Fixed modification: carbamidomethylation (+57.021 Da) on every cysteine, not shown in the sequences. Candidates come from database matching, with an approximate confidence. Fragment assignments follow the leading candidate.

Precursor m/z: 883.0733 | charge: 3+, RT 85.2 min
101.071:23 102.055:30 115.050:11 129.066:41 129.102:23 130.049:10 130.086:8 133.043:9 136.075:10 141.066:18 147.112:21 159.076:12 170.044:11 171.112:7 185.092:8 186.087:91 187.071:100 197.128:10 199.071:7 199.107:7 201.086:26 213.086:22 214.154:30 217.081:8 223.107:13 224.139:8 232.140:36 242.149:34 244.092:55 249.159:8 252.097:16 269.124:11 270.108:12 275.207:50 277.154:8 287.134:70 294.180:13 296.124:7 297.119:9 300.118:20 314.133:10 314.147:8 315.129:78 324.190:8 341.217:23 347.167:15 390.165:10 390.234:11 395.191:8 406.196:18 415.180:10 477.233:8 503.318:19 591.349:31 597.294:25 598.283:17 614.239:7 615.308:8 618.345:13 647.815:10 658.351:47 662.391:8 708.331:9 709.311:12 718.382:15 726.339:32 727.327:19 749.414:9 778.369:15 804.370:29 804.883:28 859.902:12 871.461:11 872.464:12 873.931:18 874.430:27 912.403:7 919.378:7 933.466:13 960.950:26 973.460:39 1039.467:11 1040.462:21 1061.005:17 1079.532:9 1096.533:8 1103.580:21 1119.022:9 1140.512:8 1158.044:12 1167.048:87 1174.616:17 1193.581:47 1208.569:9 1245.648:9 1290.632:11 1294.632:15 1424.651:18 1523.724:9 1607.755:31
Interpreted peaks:
101.071: a2
102.055: imm(E)
129.066: b2
129.102: y1-H2O
130.086: y1-NH3
136.075: imm(Y)
147.112: y1
186.087: b3
244.092: internal GGE
275.207: y2
287.134: a4
296.124: internal PTD-H2O
297.119: b4-H2O
300.118: internal PDS
314.133: internal PTD
314.147: internal GQQ
315.129: b4
390.165: internal PYE
390.234: y3
415.180: internal PTDT
503.318: y4
597.294: y9^2
598.283: internal PDSLGQ
614.239: b7
618.345: y5
647.815: y10^2
709.311: b8-H2O
727.327: b8
859.902: y14-NH3^2
912.403: b10
933.466: y7
960.950: y16^2
1040.462: b11
1061.005: y18^2
1096.533: y8
1158.044: y20-H2O^2
1167.048: y20^2
1193.581: y9
1294.632: y10
1607.755: y13
Putative peptide: AGGEPDSLGQQPTDTPYEWDLDKK
Conf.: 0.99
PTMs: none | Theoretical neutral mass: 2646.2086 Da | Error: -4.0 ppm | Matched intensity: 50% | Protein match: 17S U2 SnRNP complex component HTATSF1 (HTATSF1, O43719) | Location: 34-57 | Organism: Homo sapiens | Measured neutral mass: 2646.198 Da | Residues whose order the peaks leave open: A1-G2, P5-D6, G9-Q10, P12-D14, E18-W19

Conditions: Origin (species): Homo sapiens. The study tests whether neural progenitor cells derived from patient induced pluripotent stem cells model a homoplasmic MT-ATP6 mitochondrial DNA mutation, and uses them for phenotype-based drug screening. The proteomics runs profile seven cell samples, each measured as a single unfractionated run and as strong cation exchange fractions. Experimental condition: method: strong cation exchange fractionation; extract: strong cation exchange peptide fraction; fraction: SCX fraction 3. Fragmentation was carried out by HCD.